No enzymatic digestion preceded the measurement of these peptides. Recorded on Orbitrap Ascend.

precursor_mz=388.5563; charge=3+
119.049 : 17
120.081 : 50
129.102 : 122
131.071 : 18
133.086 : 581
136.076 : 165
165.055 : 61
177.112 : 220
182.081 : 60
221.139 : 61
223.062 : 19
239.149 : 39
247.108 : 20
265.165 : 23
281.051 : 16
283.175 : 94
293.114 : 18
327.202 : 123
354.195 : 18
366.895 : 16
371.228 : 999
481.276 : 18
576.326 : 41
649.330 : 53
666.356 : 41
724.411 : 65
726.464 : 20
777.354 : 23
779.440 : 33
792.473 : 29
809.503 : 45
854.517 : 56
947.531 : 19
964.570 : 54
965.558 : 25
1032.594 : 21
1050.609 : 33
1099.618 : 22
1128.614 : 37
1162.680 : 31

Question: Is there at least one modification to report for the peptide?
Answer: Negative.

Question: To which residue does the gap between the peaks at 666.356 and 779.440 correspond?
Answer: Delta = 113.084; match: leucine or isoleucine (L/I) (residue mass 113.084).

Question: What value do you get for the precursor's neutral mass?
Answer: 1162.647 Da. Working: subtract the proton mass 1.00728 from the m/z, then multiply by 3.

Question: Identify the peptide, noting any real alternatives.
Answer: QQKLSRLQY 99%

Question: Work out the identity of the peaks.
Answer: 136.076 immonium Y, 182.081 y1, 293.114 y2-NH3, 481.276 b4-NH3, 649.330 y5-NH3, 666.356 y5, 724.411 b6-NH3, 779.440 y6, 854.517 b7, 964.570 b8-H2O, 965.558 b8-NH3